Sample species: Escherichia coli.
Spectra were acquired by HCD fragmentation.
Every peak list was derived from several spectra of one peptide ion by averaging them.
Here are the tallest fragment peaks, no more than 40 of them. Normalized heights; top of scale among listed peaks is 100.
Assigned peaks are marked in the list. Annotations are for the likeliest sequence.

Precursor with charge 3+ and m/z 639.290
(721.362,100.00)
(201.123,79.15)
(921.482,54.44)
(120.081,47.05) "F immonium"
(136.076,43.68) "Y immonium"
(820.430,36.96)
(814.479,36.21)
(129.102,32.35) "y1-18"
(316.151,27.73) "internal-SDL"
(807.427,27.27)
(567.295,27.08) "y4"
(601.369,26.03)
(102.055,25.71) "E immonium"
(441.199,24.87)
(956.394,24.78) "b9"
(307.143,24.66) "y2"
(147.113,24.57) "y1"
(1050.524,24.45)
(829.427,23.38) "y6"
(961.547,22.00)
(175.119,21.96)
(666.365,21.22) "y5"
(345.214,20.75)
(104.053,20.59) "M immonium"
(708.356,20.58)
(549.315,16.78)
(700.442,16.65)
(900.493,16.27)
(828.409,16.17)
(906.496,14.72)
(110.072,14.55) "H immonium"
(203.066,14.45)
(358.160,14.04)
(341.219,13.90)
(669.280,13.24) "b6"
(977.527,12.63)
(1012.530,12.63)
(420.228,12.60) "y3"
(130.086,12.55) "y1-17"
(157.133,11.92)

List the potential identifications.
HTSDLDTGEMYVFLC[+57.0215]K
Probability correct: 99%
Alternative assignments: none in contention